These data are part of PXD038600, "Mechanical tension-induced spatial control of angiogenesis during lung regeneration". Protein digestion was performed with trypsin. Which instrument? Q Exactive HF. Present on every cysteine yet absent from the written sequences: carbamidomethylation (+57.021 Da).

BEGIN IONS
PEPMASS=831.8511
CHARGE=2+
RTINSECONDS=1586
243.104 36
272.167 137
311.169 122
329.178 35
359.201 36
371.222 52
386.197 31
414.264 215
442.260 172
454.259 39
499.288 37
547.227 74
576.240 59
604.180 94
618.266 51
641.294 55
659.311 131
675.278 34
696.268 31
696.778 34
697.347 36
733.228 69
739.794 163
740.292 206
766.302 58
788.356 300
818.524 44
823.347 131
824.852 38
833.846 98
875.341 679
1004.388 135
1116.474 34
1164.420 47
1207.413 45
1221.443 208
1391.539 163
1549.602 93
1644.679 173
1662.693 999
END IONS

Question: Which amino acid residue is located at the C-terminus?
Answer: Residue: arginine (R).

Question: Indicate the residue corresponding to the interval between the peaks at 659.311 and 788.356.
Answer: Peak-to-peak difference 129.045; matches glutamate (E), residue mass 129.043.

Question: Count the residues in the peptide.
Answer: A total of 15 residues.

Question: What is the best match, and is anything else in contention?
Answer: LASGLGCEPCACDPR, 99%

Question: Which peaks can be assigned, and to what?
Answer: y2 272.167, b4-H2O 311.169, b4 329.178, b5 442.260, b6 499.288, y4 547.227, internal-PCACD 604.180, y5 618.266, b7-H2O 641.294, b7 659.311, y12++ 696.268, y13++ 739.794, y13++ M+1 740.292, y14-H2O++ 766.302, b8 788.356, precursor-NH3++ 823.347, y7 875.341, y8 1004.388, b11 1116.474, y9 1164.420, y10 1221.443, b13 1391.539, y14 1549.602, precursor 1662.693

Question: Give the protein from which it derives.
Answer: Laminin subunit beta-3 (Lamb3, Q61087), residues 469 to 483.

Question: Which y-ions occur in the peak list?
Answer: y2, y4, y5, y7, y8, y9, y10, y12, y13 and y14.

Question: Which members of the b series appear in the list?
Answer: b4, b5, b6, b7, b8, b11 and b13.